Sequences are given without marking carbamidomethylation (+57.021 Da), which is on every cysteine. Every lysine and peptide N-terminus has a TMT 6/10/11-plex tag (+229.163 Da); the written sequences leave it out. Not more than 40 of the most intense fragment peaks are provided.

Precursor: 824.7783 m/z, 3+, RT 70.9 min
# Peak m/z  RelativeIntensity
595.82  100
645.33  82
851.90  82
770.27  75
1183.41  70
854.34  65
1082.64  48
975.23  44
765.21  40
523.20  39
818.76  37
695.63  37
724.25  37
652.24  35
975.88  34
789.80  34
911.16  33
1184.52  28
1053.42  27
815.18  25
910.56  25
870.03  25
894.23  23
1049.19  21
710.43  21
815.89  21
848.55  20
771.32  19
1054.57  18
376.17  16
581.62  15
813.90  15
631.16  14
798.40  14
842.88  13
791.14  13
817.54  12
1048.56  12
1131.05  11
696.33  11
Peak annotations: 376.17 is y1; 523.20 is y2; 652.24 is y3; 765.21 is y4; 894.23 is y5; 1183.41 is y8; 710.43 is y10^2+; 851.90 is y13^2+; 770.27 is b5; 1053.42 is b8; 595.82 is b9^2+; 645.33 is b10^2+; 695.63 is b11^2+; 724.25 is b12^2+; 789.80 is b13^2+; 854.34 is b14^2+; 911.16 is b15^2+; 975.23 is b16^2+; 1049.19 is b17^2+; 842.88 is y13-H2O^2+; 818.76 is precursor-H2O^3+; 771.32 is b5 13C; 1054.57 is b8 13C; 1184.52 is y8 13C
Top hit: LAQVEPGEHVTGMELEFK (0.99)
Calculated monoisotopic mass: 2471.3136 Da
Error: -0.2 ppm
Explained intensity: 76%
Bonds covered: 11 of 17
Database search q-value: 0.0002
Protein: Receptor-type tyrosine-protein phosphatase S (Ptprs, B0V2N1)
Residues: 1627-1644
Species: Mus musculus
Order not shown by the fragments: L1-E5, P6-E8

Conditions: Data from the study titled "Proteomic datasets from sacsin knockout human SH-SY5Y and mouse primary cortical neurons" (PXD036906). This one is from Mus musculus. Proteolysis: trypsin. The fragments were produced by CID. The fragment scans are low resolution (about ±0.5 m/z).